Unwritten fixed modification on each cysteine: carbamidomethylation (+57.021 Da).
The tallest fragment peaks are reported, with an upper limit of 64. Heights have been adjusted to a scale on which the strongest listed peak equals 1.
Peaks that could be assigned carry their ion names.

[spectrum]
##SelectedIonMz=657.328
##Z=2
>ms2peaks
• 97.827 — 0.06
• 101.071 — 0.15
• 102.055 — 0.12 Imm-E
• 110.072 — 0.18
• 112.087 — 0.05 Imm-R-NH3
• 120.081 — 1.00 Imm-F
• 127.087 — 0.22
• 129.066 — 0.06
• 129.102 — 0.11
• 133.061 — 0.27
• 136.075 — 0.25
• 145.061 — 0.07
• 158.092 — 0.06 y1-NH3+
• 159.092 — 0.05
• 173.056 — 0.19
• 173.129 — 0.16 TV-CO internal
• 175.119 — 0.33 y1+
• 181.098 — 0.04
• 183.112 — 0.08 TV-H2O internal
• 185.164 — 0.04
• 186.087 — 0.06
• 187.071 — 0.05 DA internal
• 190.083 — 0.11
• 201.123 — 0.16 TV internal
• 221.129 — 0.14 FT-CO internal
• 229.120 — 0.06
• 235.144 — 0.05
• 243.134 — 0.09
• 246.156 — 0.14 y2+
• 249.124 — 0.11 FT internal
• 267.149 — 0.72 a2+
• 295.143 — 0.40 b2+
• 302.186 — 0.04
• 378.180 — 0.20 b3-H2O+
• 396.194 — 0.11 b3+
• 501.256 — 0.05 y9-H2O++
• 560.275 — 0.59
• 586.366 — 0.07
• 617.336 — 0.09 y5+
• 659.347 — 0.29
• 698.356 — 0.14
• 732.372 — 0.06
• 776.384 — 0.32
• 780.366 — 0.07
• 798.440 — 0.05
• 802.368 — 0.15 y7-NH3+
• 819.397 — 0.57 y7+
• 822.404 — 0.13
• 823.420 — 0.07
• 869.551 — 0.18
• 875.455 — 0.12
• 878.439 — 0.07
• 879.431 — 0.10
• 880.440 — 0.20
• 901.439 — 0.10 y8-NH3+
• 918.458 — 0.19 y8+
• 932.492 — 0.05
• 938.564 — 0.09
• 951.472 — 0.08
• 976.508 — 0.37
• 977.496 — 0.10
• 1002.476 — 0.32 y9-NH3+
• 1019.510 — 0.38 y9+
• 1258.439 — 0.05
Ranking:
1. FFTVSDAK(+43.01)EAR: high
PTMs: carbamylation on K8
Chemical formula: C58H88N16O19
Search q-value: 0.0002
Order not shown by the fragments: S5-D6, A7-E9

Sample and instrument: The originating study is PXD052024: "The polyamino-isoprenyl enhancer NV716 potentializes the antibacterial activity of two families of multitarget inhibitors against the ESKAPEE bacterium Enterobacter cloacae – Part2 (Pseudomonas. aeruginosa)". Origin (species): Pseudomonas aeruginosa BWHPSA046. Recorded for this sample: strain: PAO1; material: total cell lysate; extract: streptavidin enrichment of desthiobiotin-clicked proteins. The protease here was trypsin. The experiment used Q Exactive Plus as its mass spectrometer. The software merged each recognised isotope cluster into one peak at charge 1.